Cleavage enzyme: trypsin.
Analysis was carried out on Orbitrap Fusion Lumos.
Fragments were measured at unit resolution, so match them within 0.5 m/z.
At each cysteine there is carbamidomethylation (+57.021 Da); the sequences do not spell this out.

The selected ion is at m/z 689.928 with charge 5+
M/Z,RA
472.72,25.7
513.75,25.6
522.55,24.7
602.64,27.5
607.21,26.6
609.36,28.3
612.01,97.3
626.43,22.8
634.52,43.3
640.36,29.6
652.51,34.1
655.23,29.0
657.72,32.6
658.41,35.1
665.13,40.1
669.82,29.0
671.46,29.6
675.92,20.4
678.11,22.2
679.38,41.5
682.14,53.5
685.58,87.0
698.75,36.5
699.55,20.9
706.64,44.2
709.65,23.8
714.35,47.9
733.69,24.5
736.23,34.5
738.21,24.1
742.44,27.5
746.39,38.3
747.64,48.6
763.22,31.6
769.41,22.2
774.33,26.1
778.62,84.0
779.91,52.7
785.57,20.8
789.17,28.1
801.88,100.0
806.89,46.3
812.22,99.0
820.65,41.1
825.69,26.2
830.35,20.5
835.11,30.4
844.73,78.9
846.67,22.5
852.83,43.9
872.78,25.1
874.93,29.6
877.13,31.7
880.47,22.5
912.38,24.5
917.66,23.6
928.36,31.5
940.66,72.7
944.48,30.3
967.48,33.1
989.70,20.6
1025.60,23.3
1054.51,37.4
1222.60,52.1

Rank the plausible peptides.
HKETSSCNVSISHVGPISESSPASSSSSKSQEK (confidence 99%)

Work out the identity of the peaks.
b8 2+ (472.72), b9 2+ (522.55), y12 2+ or b17 3+ (612.01), y24 3+ (801.88), y16 2+ (806.89), b7 (830.35), y8 (880.47), y18 2+ (912.38), b17 2+ (917.66), y19 2+ (940.66), b8 (944.48), y9 (967.48), b19 2+ or b9-H2O (1025.60), y10 (1054.51), y12 (1222.60)

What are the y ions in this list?
y8, y9, y10, y12, y16, y18, y19 and y24.

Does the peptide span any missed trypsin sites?
Missed cleavage count: 2; located after K2 and K29.